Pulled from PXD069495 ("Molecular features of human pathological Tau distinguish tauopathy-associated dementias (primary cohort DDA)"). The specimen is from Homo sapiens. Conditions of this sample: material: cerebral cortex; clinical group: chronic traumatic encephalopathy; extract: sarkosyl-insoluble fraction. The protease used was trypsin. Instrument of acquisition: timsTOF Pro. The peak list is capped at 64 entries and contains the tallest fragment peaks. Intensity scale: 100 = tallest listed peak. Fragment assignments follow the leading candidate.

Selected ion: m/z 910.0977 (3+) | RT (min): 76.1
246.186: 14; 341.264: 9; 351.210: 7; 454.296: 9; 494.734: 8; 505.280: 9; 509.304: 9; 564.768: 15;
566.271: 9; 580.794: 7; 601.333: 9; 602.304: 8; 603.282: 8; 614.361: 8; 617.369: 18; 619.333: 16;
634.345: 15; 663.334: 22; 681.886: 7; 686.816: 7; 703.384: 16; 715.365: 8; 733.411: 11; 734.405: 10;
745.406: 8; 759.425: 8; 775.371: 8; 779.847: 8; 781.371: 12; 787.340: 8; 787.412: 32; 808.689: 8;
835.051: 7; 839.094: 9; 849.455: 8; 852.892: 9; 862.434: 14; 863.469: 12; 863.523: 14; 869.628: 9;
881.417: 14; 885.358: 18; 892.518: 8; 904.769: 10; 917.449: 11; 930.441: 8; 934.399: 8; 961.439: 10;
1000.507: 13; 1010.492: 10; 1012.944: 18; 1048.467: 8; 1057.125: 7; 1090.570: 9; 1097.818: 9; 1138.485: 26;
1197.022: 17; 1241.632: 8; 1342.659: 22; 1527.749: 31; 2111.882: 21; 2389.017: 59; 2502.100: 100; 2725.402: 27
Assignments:
y6	634.345
y7	733.411
y17^2	1012.944
y18	2111.882
y20	2389.017
y21	2502.100
b4	454.296
b5	617.369
b20-NH3^2	1197.022
Best hit: LILNYSPRDEEEEM(+15.99)MEVSLDATK (45%); else LILNYSPRDEEEEMM(+15.99)EVSLDATK (45%)
Species: Homo sapiens; Precursor neutral mass: 2727.271 Da